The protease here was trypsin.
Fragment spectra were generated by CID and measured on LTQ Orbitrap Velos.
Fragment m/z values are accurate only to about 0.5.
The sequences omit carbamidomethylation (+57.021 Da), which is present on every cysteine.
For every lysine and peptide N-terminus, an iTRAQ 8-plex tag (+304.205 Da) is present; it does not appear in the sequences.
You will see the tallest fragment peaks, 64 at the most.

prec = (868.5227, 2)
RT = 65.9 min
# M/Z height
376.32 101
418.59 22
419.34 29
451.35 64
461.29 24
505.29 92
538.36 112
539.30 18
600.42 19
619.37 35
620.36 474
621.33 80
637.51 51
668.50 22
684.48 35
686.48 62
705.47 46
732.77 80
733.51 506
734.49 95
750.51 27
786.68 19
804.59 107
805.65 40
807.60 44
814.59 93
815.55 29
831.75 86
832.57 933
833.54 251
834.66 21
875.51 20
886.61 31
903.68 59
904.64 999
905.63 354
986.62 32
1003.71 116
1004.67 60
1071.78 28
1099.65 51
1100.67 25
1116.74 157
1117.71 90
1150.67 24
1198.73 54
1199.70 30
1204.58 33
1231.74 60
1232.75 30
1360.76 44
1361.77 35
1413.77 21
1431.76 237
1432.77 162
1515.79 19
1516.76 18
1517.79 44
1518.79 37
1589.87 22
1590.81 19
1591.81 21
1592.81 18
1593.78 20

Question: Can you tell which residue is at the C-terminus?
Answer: It is lysine (K).

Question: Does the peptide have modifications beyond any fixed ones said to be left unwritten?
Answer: No modifications to list.

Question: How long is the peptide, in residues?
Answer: 11 residues.

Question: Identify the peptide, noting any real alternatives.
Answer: AEDLVPGLVSK - 99%

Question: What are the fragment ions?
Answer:
m/z 376.32: b1
m/z 451.35: y1
m/z 505.29: b2
m/z 538.36: y2
m/z 539.30: y2 iso1
m/z 619.37: y3-H2O
m/z 620.36: b3
m/z 621.33: b3 iso1
m/z 637.51: y3
m/z 705.47: a4
m/z 733.51: b4
m/z 734.49: b4 iso1
m/z 750.51: y4
m/z 804.59: a5
m/z 807.60: y5
m/z 814.59: b5-H2O
m/z 815.55: b5-H2O iso1
m/z 832.57: b5
m/z 833.54: b5 iso1
m/z 886.61: y6-H2O
m/z 904.64: y6
m/z 905.63: y6 iso1
m/z 1003.71: y7
m/z 1004.67: y7 iso1
m/z 1099.65: b8
m/z 1100.67: b8 iso1
m/z 1116.74: y8
m/z 1117.71: y8 iso1
m/z 1198.73: b9
m/z 1199.70: b9 iso1
m/z 1231.74: y9
m/z 1232.75: y9 iso1
m/z 1360.76: y10
m/z 1361.77: y10 iso1

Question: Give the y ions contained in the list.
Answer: y1, y2, y3, y4, y5, y6, y7, y8, y9 and y10.

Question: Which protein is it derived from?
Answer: tRNA (uracil-5-)-methyltransferase homolog A (Trmt2a, A6JSH8, Rattus norvegicus), residues 480 to 490; the same sequence is also encoded elsewhere (other genes: 1).

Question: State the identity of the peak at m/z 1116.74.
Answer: m/z 1116.74 is y8: the last 8 residues (LVPGLVSK), charge 1+.

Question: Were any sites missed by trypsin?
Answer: Count: 0.